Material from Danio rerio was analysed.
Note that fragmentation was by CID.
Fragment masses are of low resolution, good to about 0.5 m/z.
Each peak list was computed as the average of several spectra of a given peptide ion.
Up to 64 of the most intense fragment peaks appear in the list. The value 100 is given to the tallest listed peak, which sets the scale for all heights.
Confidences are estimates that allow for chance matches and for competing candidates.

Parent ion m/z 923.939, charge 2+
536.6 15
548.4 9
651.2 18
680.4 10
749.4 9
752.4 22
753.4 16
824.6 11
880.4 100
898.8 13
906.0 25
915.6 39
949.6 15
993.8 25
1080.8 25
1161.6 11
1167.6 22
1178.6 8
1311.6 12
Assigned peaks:
536.6,y4
651.2,y5
752.4,y6
880.4,y8
993.8,y9
1080.8,y10
1167.6,y11
680.4,b6
1311.6,b13
548.4,b5-17
749.4,b7-18
949.6,b9-18
1178.6,b12-18
Proposed peptide: LSNYSDSSIGATDFLEK - 90%
Calculated monoisotopic mass: 1845.8632 Da
From protein: Cytoplasmic polyadenylation element-binding protein 1 (cpeb1, Q9YGX5)
Protein's organism: Danio rerio
Residues whose order the peaks leave open: L1-D6, G10-A11, F14-K17